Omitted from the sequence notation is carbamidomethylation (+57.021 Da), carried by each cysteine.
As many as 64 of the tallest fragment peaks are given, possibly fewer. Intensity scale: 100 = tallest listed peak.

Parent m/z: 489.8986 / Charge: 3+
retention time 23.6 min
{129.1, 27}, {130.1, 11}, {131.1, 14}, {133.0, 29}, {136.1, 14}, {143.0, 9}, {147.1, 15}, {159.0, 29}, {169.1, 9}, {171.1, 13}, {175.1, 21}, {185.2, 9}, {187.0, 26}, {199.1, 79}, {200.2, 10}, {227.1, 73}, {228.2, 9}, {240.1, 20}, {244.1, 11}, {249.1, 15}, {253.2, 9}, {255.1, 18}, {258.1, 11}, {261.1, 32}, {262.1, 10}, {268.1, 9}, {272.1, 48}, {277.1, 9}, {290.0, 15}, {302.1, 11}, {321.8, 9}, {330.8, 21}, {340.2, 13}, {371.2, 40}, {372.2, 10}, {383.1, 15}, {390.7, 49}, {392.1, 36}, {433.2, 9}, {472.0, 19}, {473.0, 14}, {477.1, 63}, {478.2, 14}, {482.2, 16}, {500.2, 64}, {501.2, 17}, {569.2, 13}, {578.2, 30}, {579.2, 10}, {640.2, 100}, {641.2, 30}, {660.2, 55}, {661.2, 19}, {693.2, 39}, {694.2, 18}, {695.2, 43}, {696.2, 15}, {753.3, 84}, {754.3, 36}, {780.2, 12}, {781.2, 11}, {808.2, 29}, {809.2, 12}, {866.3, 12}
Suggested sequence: AWDHAGGLCEVPR
P(correct): 99%
Also possible: n/a
Mods: only the fixed ones
Chemical formula: C63H94N20O19S
Calculated mass: 1466.6725 Da
Mass error: +1.0 ppm
Matched intensity: 30%
Cleavages seen: 7 of 12
Residues the ladder does not order: A1-W2, D3-G7
Peak labels:
y4: 500.2
y5: 660.2
y2: 272.1
b7: 695.2
y3: 371.2
W immonium: 159.0
b8: 808.2
y5²⁺: 330.8
y1: 175.1
b2-H2O: 240.1
y5 isotope: 661.2
y2-NH3: 255.1
y4 isotope: 501.2
b7 isotope: 696.2
b8 isotope: 809.2
b2: 258.1
y3 isotope: 372.2

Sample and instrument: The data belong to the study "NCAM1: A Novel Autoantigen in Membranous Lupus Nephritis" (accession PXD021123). Organism(s): Homo sapiens. Recorded for this sample: material: frozen kidney biopsy tissue; extract: IgG co-immunoprecipitation (protein G beads). The proteins were cleaved with trypsin. The spectra were recorded on Orbitrap Fusion Lumos. Fragments were measured at unit resolution, so match them within 0.5 m/z.